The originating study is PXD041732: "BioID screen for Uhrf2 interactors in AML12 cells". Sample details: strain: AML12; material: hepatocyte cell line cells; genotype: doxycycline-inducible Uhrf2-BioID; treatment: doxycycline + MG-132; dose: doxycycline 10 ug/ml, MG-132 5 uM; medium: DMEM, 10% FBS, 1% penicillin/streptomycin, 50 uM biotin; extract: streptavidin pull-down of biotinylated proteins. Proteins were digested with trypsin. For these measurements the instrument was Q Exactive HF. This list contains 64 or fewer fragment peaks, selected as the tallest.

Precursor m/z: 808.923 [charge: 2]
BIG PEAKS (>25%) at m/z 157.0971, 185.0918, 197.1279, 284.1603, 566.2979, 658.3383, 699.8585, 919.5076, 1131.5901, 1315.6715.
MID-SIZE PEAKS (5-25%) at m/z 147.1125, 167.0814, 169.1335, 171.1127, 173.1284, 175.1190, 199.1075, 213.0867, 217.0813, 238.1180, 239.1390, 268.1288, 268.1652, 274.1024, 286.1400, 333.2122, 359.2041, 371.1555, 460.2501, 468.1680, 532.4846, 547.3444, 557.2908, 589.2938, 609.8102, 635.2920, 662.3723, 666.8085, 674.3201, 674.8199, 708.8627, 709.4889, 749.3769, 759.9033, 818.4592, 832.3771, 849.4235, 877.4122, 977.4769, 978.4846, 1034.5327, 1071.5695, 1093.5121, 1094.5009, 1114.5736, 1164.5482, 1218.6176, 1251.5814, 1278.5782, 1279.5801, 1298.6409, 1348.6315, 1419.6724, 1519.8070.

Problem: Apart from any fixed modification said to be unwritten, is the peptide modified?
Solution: None to report.

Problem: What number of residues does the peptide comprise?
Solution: 16 residues long.

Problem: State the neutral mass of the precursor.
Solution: (m/z − 1.00728) × 2 = 1615.831 Da.

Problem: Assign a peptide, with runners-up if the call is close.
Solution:
1. LSTPSPDTGVDTISVK	99%

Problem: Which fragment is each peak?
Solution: 147.1125 [y_1] | 333.2122 [y_3] | 547.3444 [y_5] | 662.3723 [y_6] | 818.4592 [y_8] | 919.5076 [y_9] | 1034.5327 [y_10] | 1131.5901 [y_11] | 566.2979 [y_11^2+] | 1218.6176 [y_12] | 609.8102 [y_12^2+] | 1315.6715 [y_13] | 658.3383 [y_13^2+] | 708.8627 [y_14^2+] | 557.2908 [y_11-H2O^2+] | 1298.6409 [y_13-NH3] | 699.8585 [y_14-H2O^2+] | 284.1603 [b_3-H2O] | 173.1284 [a_2] | 157.0971 [internal-GV] | 167.0814 [internal-PS-H2O] | 171.1127 [internal-TP-CO] | 185.0918 [internal-PS] | 199.1075 [internal-TP] | 213.0867 [internal-PD] | 217.0813 [internal-DT] | 268.1288 [internal-STP-H2O] | 274.1024 [internal-DTG] | 286.1400 [internal-STP] | 371.1555 [internal-PDTG]

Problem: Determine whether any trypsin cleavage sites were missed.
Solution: No missed sites.

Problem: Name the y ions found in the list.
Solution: y1, y3, y5, y6, y8, y9, y10, y11, y12, y13 and y14.